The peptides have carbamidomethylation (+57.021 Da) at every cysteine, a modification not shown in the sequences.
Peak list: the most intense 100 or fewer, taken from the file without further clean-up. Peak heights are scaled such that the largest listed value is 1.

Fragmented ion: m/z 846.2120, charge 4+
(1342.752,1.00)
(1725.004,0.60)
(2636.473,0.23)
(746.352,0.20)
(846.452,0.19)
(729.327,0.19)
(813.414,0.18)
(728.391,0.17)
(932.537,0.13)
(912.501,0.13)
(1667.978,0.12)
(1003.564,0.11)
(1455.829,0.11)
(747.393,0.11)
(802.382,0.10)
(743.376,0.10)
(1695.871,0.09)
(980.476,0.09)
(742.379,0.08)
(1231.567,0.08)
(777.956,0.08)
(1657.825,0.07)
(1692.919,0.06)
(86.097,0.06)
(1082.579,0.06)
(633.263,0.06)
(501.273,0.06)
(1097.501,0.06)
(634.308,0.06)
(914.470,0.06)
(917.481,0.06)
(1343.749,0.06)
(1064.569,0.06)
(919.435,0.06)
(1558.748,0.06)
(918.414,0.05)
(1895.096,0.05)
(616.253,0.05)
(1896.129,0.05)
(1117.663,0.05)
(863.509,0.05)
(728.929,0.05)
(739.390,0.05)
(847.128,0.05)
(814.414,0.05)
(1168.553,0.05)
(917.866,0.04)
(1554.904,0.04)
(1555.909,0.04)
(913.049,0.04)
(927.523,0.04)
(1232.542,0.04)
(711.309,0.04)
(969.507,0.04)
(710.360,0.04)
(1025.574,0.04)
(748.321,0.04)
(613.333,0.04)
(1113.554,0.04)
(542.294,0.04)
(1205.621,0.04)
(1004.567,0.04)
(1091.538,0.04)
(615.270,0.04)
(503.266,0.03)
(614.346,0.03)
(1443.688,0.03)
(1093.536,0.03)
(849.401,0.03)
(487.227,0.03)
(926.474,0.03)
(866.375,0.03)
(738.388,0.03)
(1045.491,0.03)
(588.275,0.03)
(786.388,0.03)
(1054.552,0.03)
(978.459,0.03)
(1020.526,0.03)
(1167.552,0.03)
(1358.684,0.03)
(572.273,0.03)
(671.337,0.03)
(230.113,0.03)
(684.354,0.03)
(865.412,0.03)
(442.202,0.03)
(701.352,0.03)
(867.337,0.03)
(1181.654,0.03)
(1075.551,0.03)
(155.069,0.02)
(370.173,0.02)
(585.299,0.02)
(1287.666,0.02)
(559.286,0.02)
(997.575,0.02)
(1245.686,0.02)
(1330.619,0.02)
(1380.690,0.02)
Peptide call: SATQNMIPSKTGAAEAVGLVLPELAGKLTGMAVR
Est. probability: 90%
Alternatives: none
Mods: none
Chemical formula: C146H253N41O46S2
Theoretical neutral mass: 3380.8160 Da
Mass error: +0.9 ppm
Intensity explained: 50%
Annotation:
- L/I immonium, 86.097
- internal TQ, 230.113
- b4-H2O+, 370.173
- internal PSKTGA, 542.294
- y12-H2O++, 614.346
- b6+, 633.263
- b14-NH3++, 671.337
- b7-NH3+, 729.327
- b7+, 746.352
- y15++, 777.956
- b18-NH3++, 849.401
- b19++, 914.470
- y9+, 932.537
- b30+++, 969.507
- y10+, 1003.564
- y10+ iso1, 1004.567
- b21++, 1020.526
- y12+, 1245.686
- y13+, 1342.752
- y13+ iso1, 1343.749
- b14+, 1358.684
- y14+, 1455.829
- y15+, 1554.904
- y15+ iso1, 1555.909
- b16+, 1558.748
- b17+, 1657.825
- y16+, 1667.978
- y17+, 1725.004
- y19+, 1895.096
- y27+, 2636.473
Looks chimeric with: VM(ox)SMVDSVLLLVDAQDGPM(ox)PQTR [z=3] - y4+ 501.273, y7+ 802.382, b9+ 978.459, b10+ 1091.538, y13+ 1443.688

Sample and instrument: Species: Pseudomonas fluorescens. The sample: material: cells; medium: BHI broth; time: 24 h growth; extract: whole-cell lysate, tryptic digest. Proteolysis: trypsin. Note that the instrument was TripleTOF 6600.